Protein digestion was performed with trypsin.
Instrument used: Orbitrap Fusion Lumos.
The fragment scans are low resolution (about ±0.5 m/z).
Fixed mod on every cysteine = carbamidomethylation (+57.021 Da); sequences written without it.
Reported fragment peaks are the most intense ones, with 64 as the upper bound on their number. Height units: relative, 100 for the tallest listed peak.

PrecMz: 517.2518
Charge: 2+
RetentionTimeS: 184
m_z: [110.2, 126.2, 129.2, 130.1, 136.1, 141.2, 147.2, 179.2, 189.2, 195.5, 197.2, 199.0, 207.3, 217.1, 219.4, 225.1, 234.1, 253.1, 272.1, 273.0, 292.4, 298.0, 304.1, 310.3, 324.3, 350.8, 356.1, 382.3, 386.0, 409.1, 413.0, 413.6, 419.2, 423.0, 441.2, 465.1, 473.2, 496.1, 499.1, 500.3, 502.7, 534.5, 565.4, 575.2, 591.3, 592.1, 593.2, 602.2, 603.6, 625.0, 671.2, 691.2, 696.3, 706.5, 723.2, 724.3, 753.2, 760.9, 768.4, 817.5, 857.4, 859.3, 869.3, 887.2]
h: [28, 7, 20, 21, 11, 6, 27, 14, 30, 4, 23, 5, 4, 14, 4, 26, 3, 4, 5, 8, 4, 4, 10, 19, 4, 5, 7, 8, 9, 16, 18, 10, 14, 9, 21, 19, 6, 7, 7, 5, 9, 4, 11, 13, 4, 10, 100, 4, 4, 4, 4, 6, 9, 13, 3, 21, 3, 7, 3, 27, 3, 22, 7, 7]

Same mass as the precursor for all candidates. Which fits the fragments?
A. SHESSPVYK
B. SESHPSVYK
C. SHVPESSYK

Candidate B, SESHPSVYK.

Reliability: 99%
Fragment assignments:
  593.2 y5+
  189.2 a2+
  110.2 immonium H
  817.5 y7+
  147.2 y1+
  724.3 b7+
  130.1 y1-NH3+
  441.2 b4+
  129.2 y1-H2O+
  310.3 y2+
  409.1 y3+ or y7++
  217.1 b2+
  136.1 immonium Y
  304.1 b3+
  869.3 b8-H2O+
  199.0 b2-H2O+